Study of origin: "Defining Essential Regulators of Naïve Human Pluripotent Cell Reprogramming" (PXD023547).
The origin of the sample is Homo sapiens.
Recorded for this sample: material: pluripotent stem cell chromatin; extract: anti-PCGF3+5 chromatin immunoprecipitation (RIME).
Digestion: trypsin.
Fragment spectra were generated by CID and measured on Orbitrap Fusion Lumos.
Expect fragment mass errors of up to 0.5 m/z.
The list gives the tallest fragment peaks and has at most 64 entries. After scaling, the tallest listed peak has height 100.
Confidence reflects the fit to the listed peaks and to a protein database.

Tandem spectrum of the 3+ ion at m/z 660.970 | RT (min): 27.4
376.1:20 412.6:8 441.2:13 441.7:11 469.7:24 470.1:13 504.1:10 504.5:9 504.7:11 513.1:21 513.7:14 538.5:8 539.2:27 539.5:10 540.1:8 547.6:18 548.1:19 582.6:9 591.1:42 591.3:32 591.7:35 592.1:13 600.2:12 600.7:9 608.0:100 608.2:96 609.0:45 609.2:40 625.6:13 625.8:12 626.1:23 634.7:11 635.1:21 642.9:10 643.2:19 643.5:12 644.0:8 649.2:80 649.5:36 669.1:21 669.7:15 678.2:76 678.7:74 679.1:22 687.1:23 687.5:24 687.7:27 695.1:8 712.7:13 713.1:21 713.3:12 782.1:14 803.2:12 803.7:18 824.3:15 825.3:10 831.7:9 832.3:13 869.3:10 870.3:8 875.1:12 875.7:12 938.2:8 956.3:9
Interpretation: [TMTpro]-NQGGYGGSSSS[Dehydrated]SSYGSGR, less likely; alternatively [TMTpro]-NQGGYGGSS[Dehydrated]SSSSYGSGR, less likely; alternatively [TMTpro]-NQGGYGGSSS[Dehydrated]SSSYGSGR, less likely; alternatively [TMTpro]-NQGGYGGSSSSSS[Dehydrated]YGSGR, less likely
Precursor neutral mass: 1979.888 Da
Ions assigned under the best match:
376.1 20 y4
412.6 8 unknown
441.2 13 unknown
441.7 11 unknown
469.7 24 unknown
470.1 13 unknown
504.1 10 unknown
504.5 9 unknown
504.7 11 unknown
513.1 21 unknown
513.7 14 unknown
538.5 8 unknown
539.2 27 y5
539.5 10 unknown
540.1 8 unknown
547.6 18 unknown
548.1 19 unknown
582.6 9 unknown
591.1 42 b10-H2O++
591.3 32 unknown
591.7 35 unknown
592.1 13 unknown
600.2 12 b10++
600.7 9 unknown
608.0 100 unknown
608.2 96 unknown
609.0 45 unknown
609.2 40 unknown
625.6 13 unknown
625.8 12 unknown
626.1 23 y6
634.7 11 b11++
635.1 21 unknown
642.9 10 unknown
643.2 19 b4-H2O
643.5 12 unknown
644.0 8 unknown
649.2 80 unknown
649.5 36 unknown
669.1 21 unknown
669.7 15 unknown
678.2 76 b12++
678.7 74 unknown
679.1 22 unknown
687.1 23 unknown
687.5 24 unknown
687.7 27 unknown
695.1 8 y7-H2O
712.7 13 unknown
713.1 21 y7
713.3 12 unknown
782.1 14 y8
803.2 12 b14++
803.7 18 unknown
824.3 15 b5
825.3 10 b5 isotope
831.7 9 b15++
832.3 13 unknown
869.3 10 y9
870.3 8 unknown
875.1 12 unknown
875.7 12 unknown
938.2 8 unknown
956.3 9 y10